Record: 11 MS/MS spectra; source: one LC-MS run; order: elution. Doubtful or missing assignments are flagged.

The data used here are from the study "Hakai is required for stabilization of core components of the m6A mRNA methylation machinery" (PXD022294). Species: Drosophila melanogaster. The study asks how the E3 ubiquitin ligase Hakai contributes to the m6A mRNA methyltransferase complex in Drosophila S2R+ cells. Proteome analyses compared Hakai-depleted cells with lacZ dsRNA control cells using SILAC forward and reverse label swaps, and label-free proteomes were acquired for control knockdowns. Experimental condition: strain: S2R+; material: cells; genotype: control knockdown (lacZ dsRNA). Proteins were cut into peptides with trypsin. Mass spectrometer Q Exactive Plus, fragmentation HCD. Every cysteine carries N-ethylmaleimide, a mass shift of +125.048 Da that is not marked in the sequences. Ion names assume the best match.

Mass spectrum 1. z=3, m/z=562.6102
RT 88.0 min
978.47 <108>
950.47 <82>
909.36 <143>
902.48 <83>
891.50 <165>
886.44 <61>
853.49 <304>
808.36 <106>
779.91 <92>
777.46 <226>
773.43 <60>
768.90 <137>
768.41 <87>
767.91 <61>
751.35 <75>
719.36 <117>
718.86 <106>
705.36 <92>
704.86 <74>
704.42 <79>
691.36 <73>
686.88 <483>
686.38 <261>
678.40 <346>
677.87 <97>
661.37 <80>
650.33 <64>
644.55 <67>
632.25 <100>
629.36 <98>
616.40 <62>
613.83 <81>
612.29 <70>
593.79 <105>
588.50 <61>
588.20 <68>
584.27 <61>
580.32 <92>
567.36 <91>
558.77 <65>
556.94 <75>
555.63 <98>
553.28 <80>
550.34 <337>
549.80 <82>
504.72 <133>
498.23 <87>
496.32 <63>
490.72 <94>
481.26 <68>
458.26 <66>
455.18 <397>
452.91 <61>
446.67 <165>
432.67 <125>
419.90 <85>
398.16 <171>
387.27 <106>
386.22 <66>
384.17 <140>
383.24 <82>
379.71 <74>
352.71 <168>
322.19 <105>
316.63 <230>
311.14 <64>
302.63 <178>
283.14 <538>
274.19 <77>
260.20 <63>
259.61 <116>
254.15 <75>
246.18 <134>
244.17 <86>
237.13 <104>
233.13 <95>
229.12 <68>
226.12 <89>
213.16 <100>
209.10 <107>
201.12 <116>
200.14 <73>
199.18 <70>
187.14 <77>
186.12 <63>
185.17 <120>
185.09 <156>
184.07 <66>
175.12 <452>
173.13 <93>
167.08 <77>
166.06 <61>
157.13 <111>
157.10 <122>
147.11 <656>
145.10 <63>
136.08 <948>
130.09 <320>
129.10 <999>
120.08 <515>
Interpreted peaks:
175.12	y1
274.19	y2
387.27	y3
550.34	y4
678.40	y5
777.46	y6
891.50	y7
209.10	b2
259.61	b5^2
632.25	b6
316.63	b6^2
398.16	b7^2
909.36	b8
455.18	b8^2
504.72	b9^2
661.37	y5-17
446.67	b8-17^2
556.94	precursor-17^3
136.08	immonium Y
Likeliest peptide: HAGHN[Deamidated]NYNVQYLVR, probability 0.75; else HAGHNN[Deamidated]YNVQYLVR, probability 0.15
The doubt is over which residue is modified.

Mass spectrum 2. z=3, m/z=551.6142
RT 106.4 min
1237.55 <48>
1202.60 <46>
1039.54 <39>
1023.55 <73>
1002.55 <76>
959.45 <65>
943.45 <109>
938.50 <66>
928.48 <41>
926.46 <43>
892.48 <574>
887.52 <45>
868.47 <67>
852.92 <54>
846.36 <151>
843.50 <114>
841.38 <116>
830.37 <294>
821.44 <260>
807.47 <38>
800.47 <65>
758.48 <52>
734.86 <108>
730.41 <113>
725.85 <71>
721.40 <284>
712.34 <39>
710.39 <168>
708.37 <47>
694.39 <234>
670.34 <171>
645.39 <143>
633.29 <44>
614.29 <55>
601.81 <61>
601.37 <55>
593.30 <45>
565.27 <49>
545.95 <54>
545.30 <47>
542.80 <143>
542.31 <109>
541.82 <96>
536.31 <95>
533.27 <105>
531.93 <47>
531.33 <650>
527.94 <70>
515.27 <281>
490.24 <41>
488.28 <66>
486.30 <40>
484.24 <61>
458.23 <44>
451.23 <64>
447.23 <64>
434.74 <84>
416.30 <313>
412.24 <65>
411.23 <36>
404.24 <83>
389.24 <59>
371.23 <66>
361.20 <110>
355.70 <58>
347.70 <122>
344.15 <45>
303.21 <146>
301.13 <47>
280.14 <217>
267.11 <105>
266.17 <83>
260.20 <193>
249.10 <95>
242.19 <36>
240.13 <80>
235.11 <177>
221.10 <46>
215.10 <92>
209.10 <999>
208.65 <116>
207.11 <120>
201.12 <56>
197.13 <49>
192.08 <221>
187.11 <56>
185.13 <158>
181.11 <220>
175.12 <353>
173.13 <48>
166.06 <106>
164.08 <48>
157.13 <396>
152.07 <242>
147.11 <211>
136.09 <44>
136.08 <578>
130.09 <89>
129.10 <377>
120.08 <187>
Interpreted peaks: nothing assigned
Likeliest peptide: unknown

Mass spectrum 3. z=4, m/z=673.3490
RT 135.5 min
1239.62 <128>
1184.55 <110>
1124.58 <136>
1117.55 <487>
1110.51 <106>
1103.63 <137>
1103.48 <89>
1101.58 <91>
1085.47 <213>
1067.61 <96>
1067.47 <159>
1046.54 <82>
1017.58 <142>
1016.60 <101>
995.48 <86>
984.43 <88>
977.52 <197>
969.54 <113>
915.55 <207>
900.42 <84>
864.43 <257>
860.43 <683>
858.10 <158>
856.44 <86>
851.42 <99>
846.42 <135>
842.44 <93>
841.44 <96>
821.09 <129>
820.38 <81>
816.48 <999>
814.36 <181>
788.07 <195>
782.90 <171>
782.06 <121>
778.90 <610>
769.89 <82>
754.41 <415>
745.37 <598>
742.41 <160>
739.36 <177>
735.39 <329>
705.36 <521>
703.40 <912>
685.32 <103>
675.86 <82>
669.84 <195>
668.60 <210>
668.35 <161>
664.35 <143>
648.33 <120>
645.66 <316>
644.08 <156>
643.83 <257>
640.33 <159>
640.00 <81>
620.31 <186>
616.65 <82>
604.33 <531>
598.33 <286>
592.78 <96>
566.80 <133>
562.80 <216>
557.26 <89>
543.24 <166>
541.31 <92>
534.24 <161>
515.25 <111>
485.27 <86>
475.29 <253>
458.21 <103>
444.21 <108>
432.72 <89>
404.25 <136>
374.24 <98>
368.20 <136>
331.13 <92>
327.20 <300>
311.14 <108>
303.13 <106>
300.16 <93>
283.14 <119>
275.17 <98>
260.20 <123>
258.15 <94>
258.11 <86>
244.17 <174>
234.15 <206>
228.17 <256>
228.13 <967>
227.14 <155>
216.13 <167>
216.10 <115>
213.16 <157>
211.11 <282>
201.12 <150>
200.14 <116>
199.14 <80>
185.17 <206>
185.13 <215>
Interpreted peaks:
234.15	y2
404.25	y4
541.31	y5
598.33	y6
735.39	y7
368.20	y7^2
864.43	y8
432.72	y8^2
977.52	y9
1124.58	y10
562.80	y10^2
1239.62	y11
620.31	y11^2
669.84	y12^2
705.36	y13^2
778.90	y14^2
860.43	y15^2
616.65	y16^3
645.66	y17^3
1117.55	y20^2
745.37	y20^3
788.07	y21^3
821.09	y22^3
228.13	b2
327.20	b3
754.41	b7
841.44	b8
969.54	b9
485.27	b9^2
566.80	b10^2
640.33	b11^2
675.86	b12^2
782.90	b14^2
856.44	b15^2
216.13	y2-18
846.42	y8-18
769.89	y14-18^2
851.42	y15-18^2
211.11	b2-17
200.14	a2
668.35	precursor-18^4
668.60	precursor-17^4
201.12	int LS
228.17	int VK
258.15	int GLS
283.14	int YF-28
311.14	int YF
515.25	int PSDSK
Likeliest peptide: VQVKPSDSKYFAVDFIEHGHGLSK at M+2, probability 0.99
Calculated monoisotopic mass: 2687.3708 Da | Intensity explained: 55% | Protein match: Nuclear pore membrane glycoprotein 210 (Gp210, A1Z6H7) | Order taken from the database: V1-Q2, P5-D7, G21-L22, S23-K24

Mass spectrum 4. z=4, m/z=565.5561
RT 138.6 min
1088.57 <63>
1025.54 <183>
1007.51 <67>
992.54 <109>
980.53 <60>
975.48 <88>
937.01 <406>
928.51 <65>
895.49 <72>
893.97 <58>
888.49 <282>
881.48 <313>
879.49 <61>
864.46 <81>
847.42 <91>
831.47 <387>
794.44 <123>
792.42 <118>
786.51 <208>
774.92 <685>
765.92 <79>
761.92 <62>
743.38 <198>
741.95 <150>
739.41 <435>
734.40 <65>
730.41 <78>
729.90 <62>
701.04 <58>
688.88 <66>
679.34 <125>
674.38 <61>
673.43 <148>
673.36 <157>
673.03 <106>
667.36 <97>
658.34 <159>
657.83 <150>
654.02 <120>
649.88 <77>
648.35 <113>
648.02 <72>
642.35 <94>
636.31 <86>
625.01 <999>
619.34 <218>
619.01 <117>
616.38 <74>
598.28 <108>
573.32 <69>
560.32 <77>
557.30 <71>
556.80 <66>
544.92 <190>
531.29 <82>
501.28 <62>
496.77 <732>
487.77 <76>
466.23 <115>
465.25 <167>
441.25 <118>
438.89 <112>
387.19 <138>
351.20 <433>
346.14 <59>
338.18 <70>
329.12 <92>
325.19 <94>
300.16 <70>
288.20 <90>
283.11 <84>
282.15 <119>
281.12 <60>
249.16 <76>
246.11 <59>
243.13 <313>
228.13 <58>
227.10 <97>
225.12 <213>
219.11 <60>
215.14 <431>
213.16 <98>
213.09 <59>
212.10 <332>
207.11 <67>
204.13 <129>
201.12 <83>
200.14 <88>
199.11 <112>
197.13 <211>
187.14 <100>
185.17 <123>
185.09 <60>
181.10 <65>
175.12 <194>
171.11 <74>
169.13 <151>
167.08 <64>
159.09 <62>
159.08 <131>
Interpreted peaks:
204.13	y2
351.20	y3
466.23	y4
794.44	y7
895.49	y8
992.54	y9
496.77	y9^2
688.88	y12^2
739.41	y13^2
774.92	y14^2
831.47	y15^2
888.49	y16^2
937.01	y17^2
625.01	y17^3
980.53	y18^2
654.02	y18^3
673.03	y19^3
243.13	b2
300.16	b3
387.19	b4
598.28	b6
487.77	y9-18^2
765.92	y14-18^2
879.49	y16-18^2
928.51	y17-17^2
225.12	b2-18
282.15	b3-18
215.14	a2
159.08	int TG
167.08	int SP-18
171.11	int PT-28
181.10	int PT-18
185.09	int SP
199.11	int PT
200.14	int NL-28
212.10	int PN
213.09	int DP
228.13	int NL
246.11	int TGS
325.19	int PNL
642.35	int PTTKVD
673.36	y19^3 13C
Likeliest peptide: [Acetyl]-VTGSPNLATLRDPTTKVDFGK, probability 0.55

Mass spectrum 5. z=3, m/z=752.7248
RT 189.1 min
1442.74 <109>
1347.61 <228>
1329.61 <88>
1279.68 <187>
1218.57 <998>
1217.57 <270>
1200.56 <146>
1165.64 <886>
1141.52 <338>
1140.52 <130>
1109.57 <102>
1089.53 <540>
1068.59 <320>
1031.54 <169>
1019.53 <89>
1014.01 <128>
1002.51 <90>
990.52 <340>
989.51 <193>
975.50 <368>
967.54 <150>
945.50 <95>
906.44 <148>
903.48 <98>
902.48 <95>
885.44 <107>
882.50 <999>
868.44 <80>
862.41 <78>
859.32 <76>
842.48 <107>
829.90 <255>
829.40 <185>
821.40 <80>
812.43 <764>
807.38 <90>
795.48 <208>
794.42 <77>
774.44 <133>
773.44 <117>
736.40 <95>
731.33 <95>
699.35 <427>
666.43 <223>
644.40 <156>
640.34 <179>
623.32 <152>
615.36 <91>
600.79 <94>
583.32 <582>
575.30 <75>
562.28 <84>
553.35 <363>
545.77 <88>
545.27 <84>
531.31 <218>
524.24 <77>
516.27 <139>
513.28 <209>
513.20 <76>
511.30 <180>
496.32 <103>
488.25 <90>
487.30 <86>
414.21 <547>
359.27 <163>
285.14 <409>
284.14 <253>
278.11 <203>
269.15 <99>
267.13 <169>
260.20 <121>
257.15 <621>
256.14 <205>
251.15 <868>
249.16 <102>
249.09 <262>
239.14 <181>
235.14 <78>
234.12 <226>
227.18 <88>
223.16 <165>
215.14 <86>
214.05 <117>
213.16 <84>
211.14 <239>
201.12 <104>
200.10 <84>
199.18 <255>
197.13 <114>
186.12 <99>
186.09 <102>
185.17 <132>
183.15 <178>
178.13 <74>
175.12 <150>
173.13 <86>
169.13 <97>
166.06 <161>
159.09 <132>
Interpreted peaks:
260.20	y2
359.27	y3
496.32	y4
553.35	y5
666.43	y6
795.48	y7
882.50	y8
1068.59	y9
1165.64	y10
583.32	y10^2
1279.68	y11
640.34	y11^2
1442.74	y12
1002.51	y17^2
251.15	b2
414.21	b3
513.28	b4
699.35	b6
812.43	b7
975.50	b8
488.25	b8^2
1089.53	b9
545.27	b9^2
794.42	b7-18
223.16	a2
185.17	int VI-28
213.16	int VI
256.14	int PW-28
278.11	int YN
284.14	int PW
159.09	immonium W
545.77	b9^2 13C
Likeliest peptide: LHYVGELYNPWSEIGHVIK at M+2, probability 0.90
Calculated monoisotopic mass: 2253.1582 Da | Intensity explained: 47% | Protein match: Regulator of nonsense transcripts 1 homolog (Upf1, Q9VYS3) | Order taken from the database: L1-H2, G5-E6, I18-K19

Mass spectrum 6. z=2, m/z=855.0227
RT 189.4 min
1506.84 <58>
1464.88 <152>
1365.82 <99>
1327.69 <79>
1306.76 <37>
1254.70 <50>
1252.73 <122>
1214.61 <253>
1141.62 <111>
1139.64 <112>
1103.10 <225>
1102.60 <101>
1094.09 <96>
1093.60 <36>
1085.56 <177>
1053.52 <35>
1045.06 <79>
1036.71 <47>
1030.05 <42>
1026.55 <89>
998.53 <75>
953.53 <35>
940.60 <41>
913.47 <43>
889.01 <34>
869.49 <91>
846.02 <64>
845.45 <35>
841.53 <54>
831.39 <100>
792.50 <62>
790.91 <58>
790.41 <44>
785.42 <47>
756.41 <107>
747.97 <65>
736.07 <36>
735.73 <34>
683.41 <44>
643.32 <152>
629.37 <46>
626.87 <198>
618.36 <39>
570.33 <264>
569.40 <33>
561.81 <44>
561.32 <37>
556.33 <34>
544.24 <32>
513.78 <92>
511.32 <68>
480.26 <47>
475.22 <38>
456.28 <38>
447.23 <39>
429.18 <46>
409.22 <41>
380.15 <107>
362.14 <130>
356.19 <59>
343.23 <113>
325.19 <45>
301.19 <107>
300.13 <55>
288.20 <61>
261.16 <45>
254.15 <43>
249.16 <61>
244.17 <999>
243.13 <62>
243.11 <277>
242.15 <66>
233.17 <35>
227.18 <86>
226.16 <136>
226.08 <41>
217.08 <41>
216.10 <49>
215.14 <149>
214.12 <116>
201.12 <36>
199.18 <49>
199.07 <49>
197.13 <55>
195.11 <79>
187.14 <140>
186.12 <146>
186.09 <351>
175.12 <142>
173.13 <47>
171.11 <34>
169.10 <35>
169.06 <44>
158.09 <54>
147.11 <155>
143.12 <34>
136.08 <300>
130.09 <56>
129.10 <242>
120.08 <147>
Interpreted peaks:
147.11	y1
244.17	y2
343.23	y3
569.40	y5
1036.71	y9
747.97	y13^2
214.12	b2
544.24	b5
785.42	b7
913.47	b8
1026.55	b9
513.78	b9^2
1139.64	b10
570.33	b10^2
1252.73	b11
626.87	b11^2
1365.82	b12
683.41	b12^2
1464.88	b13
129.10	y1-18
130.09	y1-17
226.16	y2-18
561.32	b10-18^2
561.81	b10-17^2
618.36	b11-17^2
186.12	a2
846.02	precursor-17^2
Likeliest peptide: NVNTDKLQLLLLVPK at M+1, probability 0.99
Calculated monoisotopic mass: 1707.0295 Da | Intensity explained: 38% | Order taken from the database: N1-V2, N3-D5

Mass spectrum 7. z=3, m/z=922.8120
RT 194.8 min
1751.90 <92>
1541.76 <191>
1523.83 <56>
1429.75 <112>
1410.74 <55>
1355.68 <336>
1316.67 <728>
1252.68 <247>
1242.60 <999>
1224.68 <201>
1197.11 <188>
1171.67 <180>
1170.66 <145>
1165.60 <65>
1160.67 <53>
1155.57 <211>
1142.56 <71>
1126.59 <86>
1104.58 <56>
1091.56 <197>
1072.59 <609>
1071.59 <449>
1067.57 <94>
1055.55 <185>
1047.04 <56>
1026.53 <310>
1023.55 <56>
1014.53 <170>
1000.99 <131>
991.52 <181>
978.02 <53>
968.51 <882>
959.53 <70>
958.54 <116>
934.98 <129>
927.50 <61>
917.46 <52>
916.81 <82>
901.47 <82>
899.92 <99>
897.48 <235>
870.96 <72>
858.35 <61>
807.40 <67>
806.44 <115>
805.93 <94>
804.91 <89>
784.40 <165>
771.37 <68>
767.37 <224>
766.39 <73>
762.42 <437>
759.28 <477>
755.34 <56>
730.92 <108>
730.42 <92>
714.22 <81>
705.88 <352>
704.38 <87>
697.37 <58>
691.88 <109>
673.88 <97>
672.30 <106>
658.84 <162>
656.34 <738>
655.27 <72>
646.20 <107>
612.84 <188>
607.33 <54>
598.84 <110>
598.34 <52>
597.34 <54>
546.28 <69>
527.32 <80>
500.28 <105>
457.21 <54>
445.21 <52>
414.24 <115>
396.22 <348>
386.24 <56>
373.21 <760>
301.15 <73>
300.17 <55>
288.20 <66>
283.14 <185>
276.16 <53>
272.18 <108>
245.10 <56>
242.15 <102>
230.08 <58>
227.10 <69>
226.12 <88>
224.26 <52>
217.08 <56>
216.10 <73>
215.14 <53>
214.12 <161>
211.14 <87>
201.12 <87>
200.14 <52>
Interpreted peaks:
276.16	y2
373.21	y3
656.34	y5
784.40	y6
897.48	y7
1026.53	y8
1155.57	y9
1242.60	y10
1355.68	y11
1541.76	y12
1751.90	y14
386.24	b3
242.15	b4^2
927.50	b8
1014.53	b9
612.84	b11^2
1410.74	b12
705.88	b12^2
1523.83	b13
762.42	b13^2
805.93	b14^2
934.98	b16^2
991.52	b17^2
1055.55	b18^2
1197.11	b20^2
766.39	y6-18
767.37	y6-17
1160.67	b11-64
1047.04	b18-17^2
916.81	precursor-17^3
201.12	int LS
211.14	int PI
217.08	int SE
226.12	int QP
227.10	int EP
245.10	int PM[Oxidation]
272.18	int IW-28
300.17	int IW
445.21	int SPM[Oxidation]L
597.34	int PIWIS
806.44	b14^2 13C
Likeliest peptide: KKEPSPM[Oxidation]LSPIWISEELQPWPEK at M+1, probability 0.98
Calculated monoisotopic mass: 2764.4146 Da | Intensity explained: 47% | Order taken from the database: K1-E3, S5-L8, P10-I11, P19-W20, E22-K23

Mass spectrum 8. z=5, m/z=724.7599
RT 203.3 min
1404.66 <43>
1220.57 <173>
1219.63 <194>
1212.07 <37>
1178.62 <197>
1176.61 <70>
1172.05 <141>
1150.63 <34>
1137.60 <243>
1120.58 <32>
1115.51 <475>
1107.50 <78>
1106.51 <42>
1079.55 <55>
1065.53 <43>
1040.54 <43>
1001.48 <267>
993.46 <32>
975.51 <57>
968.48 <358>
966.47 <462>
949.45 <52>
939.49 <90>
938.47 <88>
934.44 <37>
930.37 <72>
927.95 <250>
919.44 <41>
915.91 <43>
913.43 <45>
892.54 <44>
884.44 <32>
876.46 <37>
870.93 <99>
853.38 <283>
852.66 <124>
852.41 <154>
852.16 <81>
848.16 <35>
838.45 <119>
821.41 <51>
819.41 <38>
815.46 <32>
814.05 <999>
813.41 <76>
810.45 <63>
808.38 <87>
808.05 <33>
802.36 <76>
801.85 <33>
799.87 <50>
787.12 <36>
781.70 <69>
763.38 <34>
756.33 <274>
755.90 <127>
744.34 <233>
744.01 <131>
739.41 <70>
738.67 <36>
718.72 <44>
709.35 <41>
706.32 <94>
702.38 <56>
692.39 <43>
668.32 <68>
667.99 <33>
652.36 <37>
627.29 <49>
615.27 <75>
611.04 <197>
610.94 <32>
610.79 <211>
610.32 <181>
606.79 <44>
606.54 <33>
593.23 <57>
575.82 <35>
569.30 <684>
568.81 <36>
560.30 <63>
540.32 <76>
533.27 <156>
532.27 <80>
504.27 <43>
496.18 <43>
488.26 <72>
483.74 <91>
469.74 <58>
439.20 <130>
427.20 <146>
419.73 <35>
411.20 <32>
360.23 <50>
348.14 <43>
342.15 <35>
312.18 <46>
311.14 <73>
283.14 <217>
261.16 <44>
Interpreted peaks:
312.18	y2
838.45	y7
419.73	y7^2
975.51	y8
488.26	y8^2
1219.63	y10
610.32	y10^2
755.90	y12^2
504.27	y12^3
813.41	y13^2
870.93	y14^2
927.95	y15^2
1001.48	y16^2
667.99	y16^3
1115.51	y17^2
744.01	y17^3
1172.05	y18^2
781.70	y18^3
1220.57	y19^2
814.05	y19^3
360.23	b3
968.48	b8
1065.53	b9
533.27	b9^2
1178.62	b10
919.44	y15-17^2
1106.51	y17-18^2
1212.07	y19-17^2
1150.63	a10
261.16	int IF
342.15	int LC
439.20	int PLC
496.18	int DHNE
668.32	y16^3 13C
744.34	y17^3 13C
Likeliest peptide: VIFIDHNEPLPLCFNDDYKPFHLDGQLHR at M+2, probability 0.99
Calculated monoisotopic mass: 3616.7562 Da | Intensity explained: 47% | Order taken from the database: V1-F3, I4-E8, Y18-K19, P20-F21, L23-L27, H28-R29

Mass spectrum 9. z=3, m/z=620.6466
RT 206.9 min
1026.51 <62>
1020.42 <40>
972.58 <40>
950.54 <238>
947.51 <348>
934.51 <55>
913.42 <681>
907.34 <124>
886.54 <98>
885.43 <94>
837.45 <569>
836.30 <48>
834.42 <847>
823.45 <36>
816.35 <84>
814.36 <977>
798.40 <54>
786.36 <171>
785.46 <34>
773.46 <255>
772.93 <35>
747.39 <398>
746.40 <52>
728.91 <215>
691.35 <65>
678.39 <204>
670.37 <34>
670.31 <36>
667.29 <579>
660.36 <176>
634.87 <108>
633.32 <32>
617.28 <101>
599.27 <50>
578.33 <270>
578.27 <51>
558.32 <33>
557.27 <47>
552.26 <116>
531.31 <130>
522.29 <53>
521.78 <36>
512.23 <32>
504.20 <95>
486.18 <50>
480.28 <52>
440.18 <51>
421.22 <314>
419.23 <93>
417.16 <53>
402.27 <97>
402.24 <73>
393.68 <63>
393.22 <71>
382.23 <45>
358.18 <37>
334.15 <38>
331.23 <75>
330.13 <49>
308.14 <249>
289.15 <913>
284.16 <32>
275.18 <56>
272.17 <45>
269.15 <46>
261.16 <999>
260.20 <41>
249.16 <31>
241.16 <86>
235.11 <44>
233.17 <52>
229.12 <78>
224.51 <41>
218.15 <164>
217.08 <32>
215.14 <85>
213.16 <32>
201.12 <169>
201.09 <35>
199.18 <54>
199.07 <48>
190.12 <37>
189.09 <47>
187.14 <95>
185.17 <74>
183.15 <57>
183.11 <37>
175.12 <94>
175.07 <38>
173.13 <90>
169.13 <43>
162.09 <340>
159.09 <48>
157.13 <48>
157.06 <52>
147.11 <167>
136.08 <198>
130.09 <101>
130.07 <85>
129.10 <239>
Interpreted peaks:
147.11	y1
218.15	y2
331.23	y3
402.27	y4
531.31	y5
660.36	y6
747.39	y7
834.42	y8
947.51	y9
308.14	b3
421.22	b4
552.26	b5
667.29	b6
334.15	b6^2
814.36	b7
913.42	b8
1026.51	b9
557.27	b10^2
129.10	y1-18
130.09	y1-17
201.12	y2-17
393.22	a4
786.36	a7
885.43	a8
157.06	int SS-18
175.07	int SS
185.17	int VI-28
189.09	int SE-28
199.07	int SE-18
201.09	int EA
213.16	int VI
217.08	int SE
330.13	int EEA
417.16	int SEEA
Likeliest peptide: [Delta:H(2)C(2)]-SGHIMDFVISSEEAIAK, probability 0.85
Calculated monoisotopic mass: 1858.9135 Da | Precursor error: +2.4 ppm | Intensity explained: 48% | Order taken from the database: S1-H3

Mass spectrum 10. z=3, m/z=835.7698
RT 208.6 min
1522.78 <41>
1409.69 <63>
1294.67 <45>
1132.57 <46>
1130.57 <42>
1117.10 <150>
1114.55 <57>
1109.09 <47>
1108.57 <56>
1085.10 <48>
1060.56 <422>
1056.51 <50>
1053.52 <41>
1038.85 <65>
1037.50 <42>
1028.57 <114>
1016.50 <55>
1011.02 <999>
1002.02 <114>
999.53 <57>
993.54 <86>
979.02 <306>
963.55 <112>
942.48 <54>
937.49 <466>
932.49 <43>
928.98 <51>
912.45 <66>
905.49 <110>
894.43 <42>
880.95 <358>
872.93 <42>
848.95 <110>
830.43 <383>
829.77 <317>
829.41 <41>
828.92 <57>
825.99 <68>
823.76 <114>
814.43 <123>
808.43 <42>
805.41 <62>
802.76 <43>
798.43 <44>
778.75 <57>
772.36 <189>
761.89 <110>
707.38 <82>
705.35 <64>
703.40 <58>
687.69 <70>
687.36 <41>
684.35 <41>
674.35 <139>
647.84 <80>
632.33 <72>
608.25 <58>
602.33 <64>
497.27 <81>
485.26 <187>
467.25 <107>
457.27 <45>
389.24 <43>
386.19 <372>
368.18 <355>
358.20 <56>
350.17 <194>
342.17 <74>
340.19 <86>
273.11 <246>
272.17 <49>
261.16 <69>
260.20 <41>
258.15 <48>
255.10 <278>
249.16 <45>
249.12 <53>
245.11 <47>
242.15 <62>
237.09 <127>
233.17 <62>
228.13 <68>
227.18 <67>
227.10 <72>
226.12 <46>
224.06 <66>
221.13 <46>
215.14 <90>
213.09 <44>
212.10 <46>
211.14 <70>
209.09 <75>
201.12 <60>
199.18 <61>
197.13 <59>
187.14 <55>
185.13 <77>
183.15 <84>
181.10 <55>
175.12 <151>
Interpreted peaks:
260.20	y2
389.24	y6^2
993.54	y8
497.27	y8^2
1108.57	y9
1294.67	y11
647.84	y11^2
1409.69	y12
705.35	y12^2
1522.78	y13
761.89	y13^2
830.43	y14^2
880.95	y15^2
937.49	y16^2
1011.02	y17^2
1060.56	y18^2
707.38	y18^3
1117.10	y19^2
778.75	y20^3
273.11	b2
386.19	b3
485.26	b4
632.33	b5
798.43	y14-64^2
848.95	y15-64^2
905.49	y16-64^2
979.02	y17-64^2
1002.02	y17-18^2
1085.10	y19-64^2
255.10	b2-18
368.18	b3-18
467.25	b4-18
1114.55	b19-18^2
245.11	a2
358.20	a3
457.27	a4
814.43	precursor-64^3
829.77	precursor-18^3
187.14	int TL-28
197.13	int TL-18
215.14	int TL
233.17	int FL-28
261.16	int FL
Likeliest peptide: [Acetyl]-ETLVFLTHLDSVDTDRIM[Oxidation]TLK, probability 0.85
Calculated monoisotopic mass: 2504.2832 Da | Precursor error: +1.7 ppm | Intensity explained: 64% | Protein match: Exportin-1 (emb, Q9TVM2) | Order taken from the database: S11-V12, T14-D15, R16-T19, L20-K21

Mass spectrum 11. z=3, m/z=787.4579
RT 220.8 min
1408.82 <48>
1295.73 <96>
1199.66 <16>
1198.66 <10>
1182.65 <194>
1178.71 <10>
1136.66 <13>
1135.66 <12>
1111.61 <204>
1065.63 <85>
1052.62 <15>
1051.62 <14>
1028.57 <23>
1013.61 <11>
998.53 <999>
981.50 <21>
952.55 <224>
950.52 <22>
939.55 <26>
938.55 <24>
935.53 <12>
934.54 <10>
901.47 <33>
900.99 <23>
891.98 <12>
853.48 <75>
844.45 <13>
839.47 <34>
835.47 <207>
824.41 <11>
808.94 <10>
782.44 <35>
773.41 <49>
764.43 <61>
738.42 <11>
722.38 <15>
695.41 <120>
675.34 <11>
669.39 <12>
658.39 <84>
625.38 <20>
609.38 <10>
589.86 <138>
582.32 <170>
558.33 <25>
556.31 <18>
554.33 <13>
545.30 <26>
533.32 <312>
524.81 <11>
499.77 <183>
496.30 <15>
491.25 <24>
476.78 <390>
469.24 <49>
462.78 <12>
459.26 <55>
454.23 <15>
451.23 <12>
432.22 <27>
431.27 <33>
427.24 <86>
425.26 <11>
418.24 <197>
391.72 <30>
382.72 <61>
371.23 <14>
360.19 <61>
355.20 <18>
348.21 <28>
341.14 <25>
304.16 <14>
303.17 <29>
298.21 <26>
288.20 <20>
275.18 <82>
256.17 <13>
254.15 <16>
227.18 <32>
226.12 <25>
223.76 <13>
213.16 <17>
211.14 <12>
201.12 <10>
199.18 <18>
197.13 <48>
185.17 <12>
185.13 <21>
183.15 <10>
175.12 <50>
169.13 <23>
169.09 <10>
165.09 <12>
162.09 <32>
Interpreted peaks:
175.12	y1
304.16	y2
432.22	y3
545.30	y4
658.39	y5
773.41	y6
901.47	y7
998.53	y8
499.77	y8^2
1111.61	y9
556.31	y9^2
1182.65	y10
1295.73	y11
1408.82	y12
197.13	b2
254.15	b3
355.20	b4
469.24	b5
582.32	b6
695.41	b7
782.44	b8
853.48	b9
952.55	b10
1065.63	b11
1178.71	b12
981.50	y8-17
491.25	y8-17^2
764.43	b8-18
835.47	b9-18
934.54	b10-18
169.13	a2
554.33	a6
183.15	int LP-28
185.13	int IA
185.17	int VL-28
199.18	int LL-28
201.12	int LS
211.14	int LP
213.16	int VL
226.12	int PQ
227.18	int LL
298.21	int LIA
341.14	int PQD
371.23	int LSAV
454.23	int LPQD
Likeliest peptide: [Delta:H(2)C(2)]-VAGTNLLSAVLIALPQDLLQER, probability 0.55